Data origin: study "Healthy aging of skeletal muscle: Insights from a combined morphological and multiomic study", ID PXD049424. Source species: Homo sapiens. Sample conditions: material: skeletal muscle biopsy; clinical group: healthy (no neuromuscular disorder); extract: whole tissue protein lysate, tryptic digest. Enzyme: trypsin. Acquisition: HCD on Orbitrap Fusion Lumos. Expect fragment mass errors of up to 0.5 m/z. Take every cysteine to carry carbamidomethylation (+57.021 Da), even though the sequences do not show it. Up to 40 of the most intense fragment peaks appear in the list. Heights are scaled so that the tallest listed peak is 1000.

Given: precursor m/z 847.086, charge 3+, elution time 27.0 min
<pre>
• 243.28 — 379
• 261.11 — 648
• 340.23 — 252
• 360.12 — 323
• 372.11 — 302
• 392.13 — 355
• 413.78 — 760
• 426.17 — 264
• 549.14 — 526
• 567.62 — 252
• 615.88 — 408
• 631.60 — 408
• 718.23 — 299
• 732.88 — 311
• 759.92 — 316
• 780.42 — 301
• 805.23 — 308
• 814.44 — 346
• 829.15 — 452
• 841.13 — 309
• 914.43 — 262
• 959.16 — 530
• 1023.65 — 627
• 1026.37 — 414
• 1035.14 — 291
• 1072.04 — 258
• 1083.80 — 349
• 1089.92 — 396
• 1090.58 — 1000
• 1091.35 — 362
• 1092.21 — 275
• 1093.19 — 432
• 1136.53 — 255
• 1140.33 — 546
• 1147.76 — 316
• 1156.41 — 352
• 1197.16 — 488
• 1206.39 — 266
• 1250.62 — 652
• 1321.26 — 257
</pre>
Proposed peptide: KVQ(+0.98)HELDEAEERADIAESQVNK
Probability correct: 0.75
Runners-up: KVQHELDEAEERADIAESQVNK isolated at M+1 0.05
Peak identities (best match): 261.11: y2 | 360.12: y3 | 615.88: y11++ | 780.42: y14++ | 959.16: y17++ | 1023.65: y18++ | 1156.41: y20++ | 1206.39: y21++ | 426.17: b7++ | 1026.37: b18++ | 1090.58: b19++ | 1140.33: b20++ | 1197.16: b21++ | 340.23: b3-NH3 | 718.23: b6-H2O | 841.13: precursor-H2O+++